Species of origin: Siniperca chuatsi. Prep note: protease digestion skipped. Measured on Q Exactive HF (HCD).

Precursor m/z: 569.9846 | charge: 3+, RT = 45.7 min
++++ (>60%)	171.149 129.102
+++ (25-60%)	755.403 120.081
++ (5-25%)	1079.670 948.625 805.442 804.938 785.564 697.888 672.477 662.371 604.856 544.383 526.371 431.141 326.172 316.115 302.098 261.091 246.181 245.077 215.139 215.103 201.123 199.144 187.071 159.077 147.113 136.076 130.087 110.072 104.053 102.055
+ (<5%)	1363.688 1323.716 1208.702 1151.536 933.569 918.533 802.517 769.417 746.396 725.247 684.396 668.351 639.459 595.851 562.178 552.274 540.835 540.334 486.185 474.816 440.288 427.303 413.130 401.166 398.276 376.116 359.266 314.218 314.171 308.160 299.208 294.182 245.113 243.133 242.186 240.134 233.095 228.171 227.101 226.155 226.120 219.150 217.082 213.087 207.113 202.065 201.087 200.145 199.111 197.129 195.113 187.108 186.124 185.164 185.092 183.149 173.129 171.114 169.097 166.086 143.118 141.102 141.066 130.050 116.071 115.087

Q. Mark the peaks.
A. {"171.149": "a2", "129.102": "y1-H2O", "755.403": "y13++", "199.144": "b2", "147.113": "y1", "302.098": "int. DAD", "187.071": "int. DA", "136.076": "Imm-Y", "431.141": "int. DADE", "245.077": "int. DE", "246.181": "y2", "948.625": "y8", "544.383": "y5", "159.077": "int. DA-CO", "672.477": "y6", "805.442": "y14++ 13C", "130.087": "y1-NH3", "697.888": "y12++", "785.564": "y7", "102.055": "Imm-E", "804.938": "y14++", "215.103": "int. VD", "662.371": "y11++", "604.856": "y10++", "104.053": "Imm-M", "1079.670": "y9", "261.091": "int. EM", "316.115": "int. ADE", "186.124": "int. KG", "242.186": "int. LK", "376.116": "int. DEM", "187.108": "int. VD-CO", "359.266": "y3", "427.303": "int. LKGK", "233.095": "int. EM-CO", "314.171": "b3", "746.396": "y13-H2O++", "217.082": "int. DE-CO", "398.276": "int. GKLV", "314.218": "int. KGK", "540.835": "y9++ 13C", "228.171": "y2-H2O", "540.334": "y9++", "595.851": "y10-H2O++", "200.145": "b2 13C", "474.816": "y8++", "401.166": "int. VDAD", "299.208": "int. LKG", "1208.702": "y10"}

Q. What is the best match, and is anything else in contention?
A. VVDADEMYLKGKLVK
Posterior probability: 99%

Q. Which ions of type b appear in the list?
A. b2 and b3.

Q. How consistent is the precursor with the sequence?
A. Theoretical m/z 569.9832; mass error +2.5 ppm.

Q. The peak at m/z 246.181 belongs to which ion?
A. The peak at m/z 246.181 is y2: the last 2 residues (VK), charge 1+.